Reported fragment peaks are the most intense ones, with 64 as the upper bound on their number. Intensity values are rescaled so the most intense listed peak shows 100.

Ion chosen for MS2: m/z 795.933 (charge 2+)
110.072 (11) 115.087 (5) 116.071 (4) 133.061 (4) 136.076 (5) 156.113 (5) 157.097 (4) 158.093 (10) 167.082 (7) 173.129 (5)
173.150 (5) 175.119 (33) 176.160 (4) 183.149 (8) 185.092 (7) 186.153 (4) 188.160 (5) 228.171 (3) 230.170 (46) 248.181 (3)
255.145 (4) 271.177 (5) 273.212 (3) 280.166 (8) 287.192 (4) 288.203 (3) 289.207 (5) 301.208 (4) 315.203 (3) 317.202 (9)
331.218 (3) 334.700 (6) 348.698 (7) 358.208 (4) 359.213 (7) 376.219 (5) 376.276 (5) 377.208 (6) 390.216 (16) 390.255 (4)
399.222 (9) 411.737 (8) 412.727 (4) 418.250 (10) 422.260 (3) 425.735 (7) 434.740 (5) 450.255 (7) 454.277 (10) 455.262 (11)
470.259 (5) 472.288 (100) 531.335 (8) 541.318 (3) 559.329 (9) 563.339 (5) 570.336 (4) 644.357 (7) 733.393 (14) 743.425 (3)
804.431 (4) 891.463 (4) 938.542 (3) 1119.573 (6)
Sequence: (+229.16)-STLSDASLDPSLR
Confidence: high
Theoretical neutral mass: 1589.8464 Da
Explained intensity: 56%
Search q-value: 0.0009
Stretches of unproven order: S4-D5, L8-D9, P10-S11
Marked peaks:
m/z 157.097: int. PS-28
m/z 158.093: y1-17
m/z 167.082: int. PS-18
m/z 175.119: y1
m/z 185.092: int. PS
m/z 230.170: cleaved tag
m/z 271.177: y2-17
m/z 288.203: y2
m/z 289.207: a1
m/z 317.202: b1
m/z 358.208: y3-17
m/z 390.255: a2
m/z 418.250: b2
m/z 454.277: y4-18
m/z 455.262: y4-17
m/z 472.288: y4
m/z 531.335: b3
m/z 733.393: b5
m/z 804.431: b6
m/z 891.463: b7
m/z 1119.573: b9

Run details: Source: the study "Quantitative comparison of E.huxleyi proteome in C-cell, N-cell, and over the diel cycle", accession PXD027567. The sample was obtained from Emiliania huxleyi. Digest: trypsin. Data were collected with HCD fragmentation on Q Exactive HF.